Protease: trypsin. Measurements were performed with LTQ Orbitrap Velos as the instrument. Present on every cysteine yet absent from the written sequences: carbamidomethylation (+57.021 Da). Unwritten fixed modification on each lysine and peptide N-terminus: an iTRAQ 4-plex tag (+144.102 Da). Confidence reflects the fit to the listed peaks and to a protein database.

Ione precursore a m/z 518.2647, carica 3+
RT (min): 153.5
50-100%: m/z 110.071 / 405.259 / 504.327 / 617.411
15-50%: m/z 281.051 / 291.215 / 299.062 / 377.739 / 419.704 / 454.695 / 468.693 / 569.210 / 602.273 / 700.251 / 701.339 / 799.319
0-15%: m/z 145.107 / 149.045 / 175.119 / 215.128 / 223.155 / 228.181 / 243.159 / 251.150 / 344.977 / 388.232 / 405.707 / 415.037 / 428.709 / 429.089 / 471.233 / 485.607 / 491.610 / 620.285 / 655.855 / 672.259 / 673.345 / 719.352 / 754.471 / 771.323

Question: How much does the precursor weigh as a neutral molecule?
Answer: A neutral mass of 1551.772 Da follows from (m/z − 1.00728) × 3.

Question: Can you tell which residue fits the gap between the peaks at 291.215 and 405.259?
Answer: A residue mass of 114.043, that of asparagine (N), matches the observed gap of 114.044.

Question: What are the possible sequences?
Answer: S(ph)QEMVHLVNK (almost certain)

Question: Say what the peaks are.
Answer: 291.215 [y1+] | 405.259 [y2+] | 504.327 [y3+] | 617.411 [y4+] | 754.471 [y5+] | 377.739 [y5++] | 569.210 [b3+] | 700.251 [b4+] | 799.319 [b5+] | 468.693 [b6++] | 388.232 [y2-NH3+] | 471.233 [b3-H3PO4+] | 602.273 [b4-H3PO4+] | 701.339 [b5-H3PO4+] | 419.704 [b6-H3PO4++] | 672.259 [a4+] | 771.323 [a5+] | 485.607 [precursor-H3PO4+++] | 223.155 [internal HL-CO] | 251.150 [internal HL] | 110.071 [immonium H] | 145.107 [whole tag]

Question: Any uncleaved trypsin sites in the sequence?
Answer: No missed sites.

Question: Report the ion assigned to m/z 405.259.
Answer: That peak, m/z 405.259, is y2+: the last 2 residues (NK), charge 1+.

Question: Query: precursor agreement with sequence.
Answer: Error -0.1 ppm vs. calculated m/z 518.2647.

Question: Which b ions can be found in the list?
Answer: b3, b4, b5 and b6.